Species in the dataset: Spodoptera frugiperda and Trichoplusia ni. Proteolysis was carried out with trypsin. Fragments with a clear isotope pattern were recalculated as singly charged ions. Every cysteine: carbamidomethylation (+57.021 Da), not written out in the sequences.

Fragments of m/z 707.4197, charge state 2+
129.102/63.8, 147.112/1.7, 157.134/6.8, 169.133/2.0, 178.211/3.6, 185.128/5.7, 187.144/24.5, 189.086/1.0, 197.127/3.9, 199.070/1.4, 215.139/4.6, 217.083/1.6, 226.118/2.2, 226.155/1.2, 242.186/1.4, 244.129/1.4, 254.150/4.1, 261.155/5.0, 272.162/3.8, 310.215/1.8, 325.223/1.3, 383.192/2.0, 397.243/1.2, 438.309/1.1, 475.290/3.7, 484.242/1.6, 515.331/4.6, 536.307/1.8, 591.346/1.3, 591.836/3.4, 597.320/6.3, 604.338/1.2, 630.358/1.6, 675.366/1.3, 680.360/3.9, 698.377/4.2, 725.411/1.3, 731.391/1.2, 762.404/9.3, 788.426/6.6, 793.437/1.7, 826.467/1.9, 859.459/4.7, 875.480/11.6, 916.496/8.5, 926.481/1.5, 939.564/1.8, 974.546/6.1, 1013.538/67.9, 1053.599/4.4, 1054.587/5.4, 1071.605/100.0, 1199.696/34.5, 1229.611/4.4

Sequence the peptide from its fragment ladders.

The precursor at m/z 707.4197 with charge 2+ has a neutral mass of 1412.825 Da.

y ladder, starting at 19.018 for water plus a proton, read from the C-terminus:
y1 147.112: +128.094 = K
y2 261.155: +114.043 = N
y4 475.290: +214.135 = perhaps L/I + T (order unknown)
y5 604.338: +129.048 = E
y6 675.366: +71.028 = A
y7 762.404: +87.038 = S
y8 875.480: +113.076 = L/I
y9 974.546: +99.066 = V
y10 1071.605: +97.059 = P
y11 1199.696: +128.091 = K
Whole peptide (MH+) minus the last y ion: 214.14 = perhaps L/I + T (order unknown)

b ladder, read from the N-terminal end, beginning with a proton (1.007):
b2 215.139: +214.132 = perhaps L/I + T (order unknown)
b 939.564: +724.425 = residues left unassigned

Reading, N- to C-terminus: {214.132}KPVLSAE{214.135}NK (unresolved stretches are given as masses). Read L as L or I.

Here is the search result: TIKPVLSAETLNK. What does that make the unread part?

214.132 = TI (calculated 214.132)
214.135 = TL (calculated 214.132)
Total: 1412.824 Da calculated, 1412.825 Da from the precursor.

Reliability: firm
Peak annotations: 147.112 y1, 261.155 y2, 475.290 y4, 604.338 y5, 675.366 y6, 762.404 y7, 875.480 y8, 974.546 y9, 1071.605 y10, 536.307 y10^2, 1199.696 y11, 215.139 b2, 939.564 b9, 129.102 y1-H2O, 244.129 y2-NH3, 1053.599 y10-H2O, 1054.587 y10-NH3, 591.346 y11-H2O^2, 591.836 y11-NH3^2, 197.127 b2-H2O, 325.223 b3-H2O, 397.243 b8-NH3^2, 187.144 a2, 226.155 int KP, 242.186 int IK, 254.150 int LSA-H2O, 272.162 int LSA, 310.215 int PVL, 438.309 int IKPV, 597.320 int PVLSAE